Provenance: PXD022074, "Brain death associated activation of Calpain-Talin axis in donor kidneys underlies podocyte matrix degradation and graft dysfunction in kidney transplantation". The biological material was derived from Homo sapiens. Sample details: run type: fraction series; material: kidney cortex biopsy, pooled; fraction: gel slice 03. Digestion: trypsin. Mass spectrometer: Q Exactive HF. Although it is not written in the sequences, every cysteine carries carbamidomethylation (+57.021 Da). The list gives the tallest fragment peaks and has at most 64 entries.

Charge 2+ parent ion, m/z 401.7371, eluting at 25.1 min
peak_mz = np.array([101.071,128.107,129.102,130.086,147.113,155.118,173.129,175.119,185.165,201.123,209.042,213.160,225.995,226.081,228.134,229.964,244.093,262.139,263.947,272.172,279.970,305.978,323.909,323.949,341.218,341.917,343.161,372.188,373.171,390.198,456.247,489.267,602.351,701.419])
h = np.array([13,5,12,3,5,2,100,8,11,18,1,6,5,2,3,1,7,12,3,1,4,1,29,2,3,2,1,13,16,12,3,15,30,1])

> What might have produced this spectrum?
TVIVQDK [0.99]

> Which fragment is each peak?
173.129 = a2+, 602.351 = y5+, 201.123 = b2+, 373.171 = y3-NH3+, 489.267 = y4+, 101.071 = imm Q, 372.188 = y3-H2O+, 262.139 = y2+, 129.102 = y1-H2O+, 390.198 = y3+, 185.165 = int VI-CO, 244.093 = int QD, 213.160 = int VI, 147.113 = y1+, 341.218 = int IVQ, 228.134 = int VQ, 130.086 = y1-NH3+, 456.247 = int IVQD, 343.161 = int VQD, 701.419 = y6+

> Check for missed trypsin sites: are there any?
Zero.

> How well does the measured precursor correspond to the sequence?
Expected m/z 401.7371; deviation 0.0 ppm.

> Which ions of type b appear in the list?
b2.